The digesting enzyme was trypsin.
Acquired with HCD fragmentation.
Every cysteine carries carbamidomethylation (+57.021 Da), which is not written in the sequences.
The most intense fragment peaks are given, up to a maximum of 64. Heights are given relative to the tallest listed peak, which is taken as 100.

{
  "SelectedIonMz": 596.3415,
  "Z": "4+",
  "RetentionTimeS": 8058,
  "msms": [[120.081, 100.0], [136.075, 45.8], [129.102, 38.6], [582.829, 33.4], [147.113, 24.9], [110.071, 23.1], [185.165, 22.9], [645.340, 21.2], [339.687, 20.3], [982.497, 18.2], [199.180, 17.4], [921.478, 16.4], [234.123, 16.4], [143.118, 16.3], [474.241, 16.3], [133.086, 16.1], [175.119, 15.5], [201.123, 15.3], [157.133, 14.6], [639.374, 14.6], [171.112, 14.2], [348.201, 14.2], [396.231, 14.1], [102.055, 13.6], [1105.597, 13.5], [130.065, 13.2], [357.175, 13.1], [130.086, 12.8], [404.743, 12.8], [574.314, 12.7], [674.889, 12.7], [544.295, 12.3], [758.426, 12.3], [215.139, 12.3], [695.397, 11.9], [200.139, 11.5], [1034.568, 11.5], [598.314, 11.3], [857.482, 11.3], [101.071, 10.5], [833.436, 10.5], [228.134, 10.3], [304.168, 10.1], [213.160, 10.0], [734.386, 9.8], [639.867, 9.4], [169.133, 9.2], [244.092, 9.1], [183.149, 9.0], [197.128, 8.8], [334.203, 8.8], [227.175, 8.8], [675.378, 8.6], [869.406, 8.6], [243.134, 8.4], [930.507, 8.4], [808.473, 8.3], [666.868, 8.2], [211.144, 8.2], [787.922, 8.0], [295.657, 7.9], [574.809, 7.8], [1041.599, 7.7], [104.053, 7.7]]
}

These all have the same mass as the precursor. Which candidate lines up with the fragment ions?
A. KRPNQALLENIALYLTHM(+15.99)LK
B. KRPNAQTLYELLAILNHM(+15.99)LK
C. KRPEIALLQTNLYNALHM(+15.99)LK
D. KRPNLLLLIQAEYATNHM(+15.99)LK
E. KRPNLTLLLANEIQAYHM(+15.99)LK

A. Matched ions (b and y): 16 for A, 4 for B, 3 for C, 2 for D and 2 for E.

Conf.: confident, 99%
Assigned peaks: 101.071 -> immonium Q, 102.055 -> immonium E, 104.053 -> immonium M, 110.071 -> immonium H, 129.102 -> y1-18, 130.086 -> y1-17, 136.075 -> immonium Y, 147.113 -> y1, 304.168 -> b5-17^2+, 339.687 -> b6-17^2+, 348.201 -> b6^2+, 357.175 -> int(LEN), 396.231 -> b7-17^2+, 404.743 -> b7^2+, 544.295 -> y4, 574.314 -> b10-17^2+, 582.829 -> b10^2+, 639.374 -> b11^2+, 645.340 -> y5, 666.868 -> y11^2+, 674.889 -> b12^2+, 695.397 -> b6, 758.426 -> y6, 787.922 -> y13^2+, 808.473 -> b7, 857.482 -> y7-64, 921.478 -> y7, 1034.568 -> y8, 1105.597 -> y9